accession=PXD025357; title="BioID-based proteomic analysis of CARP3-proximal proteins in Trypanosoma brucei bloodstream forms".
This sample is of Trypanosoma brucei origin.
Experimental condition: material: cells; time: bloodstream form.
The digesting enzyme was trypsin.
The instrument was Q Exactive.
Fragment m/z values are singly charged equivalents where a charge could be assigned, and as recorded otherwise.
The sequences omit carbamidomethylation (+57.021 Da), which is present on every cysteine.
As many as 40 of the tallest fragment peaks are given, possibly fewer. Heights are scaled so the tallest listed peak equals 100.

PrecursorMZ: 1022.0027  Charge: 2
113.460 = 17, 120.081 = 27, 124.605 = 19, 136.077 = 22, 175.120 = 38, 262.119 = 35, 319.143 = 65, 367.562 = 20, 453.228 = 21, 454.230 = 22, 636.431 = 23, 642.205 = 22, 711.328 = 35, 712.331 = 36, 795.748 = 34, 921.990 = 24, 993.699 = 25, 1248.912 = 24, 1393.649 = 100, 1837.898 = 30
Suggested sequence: NFGFIAPDIGNPDVYFTR
Chance of being right: 60%
Lower-ranked matches: something unlisted (confidence 40%)
Peak annotations:
175.120	y1
1393.649	y12
262.119	b2
319.143	b3
120.081	imm F
136.077	imm Y